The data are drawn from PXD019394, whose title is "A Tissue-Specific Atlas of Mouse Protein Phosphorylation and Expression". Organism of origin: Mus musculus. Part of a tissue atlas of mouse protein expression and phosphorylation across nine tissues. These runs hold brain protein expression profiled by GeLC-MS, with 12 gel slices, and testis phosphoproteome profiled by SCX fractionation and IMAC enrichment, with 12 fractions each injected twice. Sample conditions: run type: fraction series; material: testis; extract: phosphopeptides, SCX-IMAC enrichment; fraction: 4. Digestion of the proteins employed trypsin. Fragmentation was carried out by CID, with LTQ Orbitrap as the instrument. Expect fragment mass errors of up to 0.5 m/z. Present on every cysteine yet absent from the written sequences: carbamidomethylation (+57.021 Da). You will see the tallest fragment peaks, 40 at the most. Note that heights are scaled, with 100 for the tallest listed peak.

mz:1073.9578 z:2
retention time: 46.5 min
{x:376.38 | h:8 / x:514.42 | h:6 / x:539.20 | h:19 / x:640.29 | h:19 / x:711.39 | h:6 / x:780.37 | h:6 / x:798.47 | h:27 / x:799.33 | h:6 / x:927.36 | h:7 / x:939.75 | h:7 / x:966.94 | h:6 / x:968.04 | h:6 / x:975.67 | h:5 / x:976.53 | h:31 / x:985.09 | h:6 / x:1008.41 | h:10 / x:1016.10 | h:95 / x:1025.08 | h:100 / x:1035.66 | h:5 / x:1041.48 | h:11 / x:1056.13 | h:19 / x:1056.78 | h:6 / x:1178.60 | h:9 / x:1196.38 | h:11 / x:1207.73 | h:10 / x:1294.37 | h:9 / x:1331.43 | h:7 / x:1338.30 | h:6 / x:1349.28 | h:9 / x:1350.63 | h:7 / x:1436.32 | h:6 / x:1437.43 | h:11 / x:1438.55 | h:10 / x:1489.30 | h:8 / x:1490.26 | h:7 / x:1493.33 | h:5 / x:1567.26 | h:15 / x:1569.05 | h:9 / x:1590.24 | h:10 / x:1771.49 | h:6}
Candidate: YSESLLCSS[+79.9663]LESATYSNR, probability 0.70; else YSESLLCS[+79.9663]SLESATYSNR, probability 0.25
The fragments leave the site open.
Taxon: Mus musculus | Observed mass: 2145.901 Da
What each peak is, assuming the first: 376.38 y3, 539.20 y4, 640.29 y5, 711.39 y6, 798.47 y7, 927.36 y8, 1207.73 y10, 1294.37 y11, 1349.28 b11, 1771.49 b15, 780.37 y7-H2O, 1196.38 y11-H3PO4, 1437.43 y12-NH3, 1331.43 b11-H2O, 1338.30 b12-H3PO4, 1025.08 precursor-H3PO4++, 799.33 y7 iso1, 1438.55 y12-NH3 iso1